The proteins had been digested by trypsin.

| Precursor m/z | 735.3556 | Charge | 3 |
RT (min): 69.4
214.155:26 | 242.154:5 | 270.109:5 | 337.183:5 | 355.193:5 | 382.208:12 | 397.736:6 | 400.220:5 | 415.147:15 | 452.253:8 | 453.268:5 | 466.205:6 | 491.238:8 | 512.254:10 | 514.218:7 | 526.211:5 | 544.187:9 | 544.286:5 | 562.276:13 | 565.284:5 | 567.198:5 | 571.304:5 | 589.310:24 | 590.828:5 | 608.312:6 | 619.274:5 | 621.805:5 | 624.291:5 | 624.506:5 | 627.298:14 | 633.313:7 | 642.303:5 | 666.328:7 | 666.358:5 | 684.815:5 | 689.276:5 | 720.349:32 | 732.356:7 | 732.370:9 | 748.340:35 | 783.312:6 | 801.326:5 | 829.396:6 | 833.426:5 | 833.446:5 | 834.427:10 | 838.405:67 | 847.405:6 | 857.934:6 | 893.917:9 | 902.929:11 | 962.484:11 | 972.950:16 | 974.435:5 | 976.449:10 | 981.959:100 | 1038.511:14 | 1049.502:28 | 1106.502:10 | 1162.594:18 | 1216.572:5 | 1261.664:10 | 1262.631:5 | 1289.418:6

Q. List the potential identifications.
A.
#1 (cam)-AIGTEPDSDVLSEIMHSFAK (good)

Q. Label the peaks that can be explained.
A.
ion	m/z
y4	452.253
y5	589.310
y6	720.349
y7	833.426
y8	962.484
y9	1049.502
y10	1162.594
y11	1261.664
y13^2	732.370
y15^2	838.405
y16^2	902.929
y18^2	981.959
y19^2	1038.511
b2	242.154
b4	400.220
y5-H2O	571.304
y15-H2O^2	829.396
y16-H2O^2	893.917
y18-H2O^2	972.950
b4-H2O	382.208
b6-H2O	608.312
a2	214.155
internal-PDSD	415.147
internal-PDSDV	514.218
internal-PDSDVL	627.298

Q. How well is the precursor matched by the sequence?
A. The theoretical m/z is 735.3562, which gives an error of -0.8 ppm.